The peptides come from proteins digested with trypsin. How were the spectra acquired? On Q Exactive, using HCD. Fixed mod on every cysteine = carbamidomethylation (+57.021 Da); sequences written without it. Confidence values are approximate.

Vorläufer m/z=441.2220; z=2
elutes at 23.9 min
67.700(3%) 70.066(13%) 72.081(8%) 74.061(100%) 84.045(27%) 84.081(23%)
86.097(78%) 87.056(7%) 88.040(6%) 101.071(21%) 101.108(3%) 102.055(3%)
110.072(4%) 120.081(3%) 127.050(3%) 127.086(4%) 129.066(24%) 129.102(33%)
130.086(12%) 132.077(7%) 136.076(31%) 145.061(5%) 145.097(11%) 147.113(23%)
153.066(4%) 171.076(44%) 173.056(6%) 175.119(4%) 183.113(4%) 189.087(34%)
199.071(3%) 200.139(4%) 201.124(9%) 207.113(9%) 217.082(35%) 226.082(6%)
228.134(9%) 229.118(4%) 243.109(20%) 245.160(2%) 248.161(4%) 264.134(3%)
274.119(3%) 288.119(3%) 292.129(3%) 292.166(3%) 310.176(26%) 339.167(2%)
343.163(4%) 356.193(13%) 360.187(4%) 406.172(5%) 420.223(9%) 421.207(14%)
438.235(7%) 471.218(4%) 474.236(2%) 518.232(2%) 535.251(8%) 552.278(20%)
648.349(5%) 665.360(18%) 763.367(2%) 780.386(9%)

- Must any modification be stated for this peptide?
  None.

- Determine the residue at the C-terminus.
  Lysine, written K.

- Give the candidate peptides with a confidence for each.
  TDLNQYK
Confidence in the match: secure, 99%

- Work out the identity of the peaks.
  y1 = 147.113 | y2 = 310.176 | y3 = 438.235 | y4 = 552.278 | y5 = 665.360 | y6 = 780.386 | b2 = 217.082 | y1-H2O = 129.102 | y1-NH3 = 130.086 | y2-H2O = 292.166 | y3-H2O = 420.223 | y3-NH3 = 421.207 | y4-NH3 = 535.251 | y6-NH3 = 763.367 | b2-H2O = 199.071 | a1 = 74.061 | a2 = 189.087 | LN-CO internal = 200.139 | DL-CO internal = 201.124 | LN internal = 228.134 | DL internal = 229.118 | NQ internal = 243.109 | QY-CO internal = 264.134 | QY internal = 292.129 | DLN internal = 343.163 | LNQ internal = 356.193 | NQY internal = 406.172 | DLNQ internal = 471.218 | imm. Q-NH3 = 84.045 | imm. K-NH3 = 84.081 | imm. L/I = 86.097 | imm. N = 87.056 | imm. D = 88.040 | imm. Q = 101.071 | imm. K = 101.108 | imm. Y = 136.076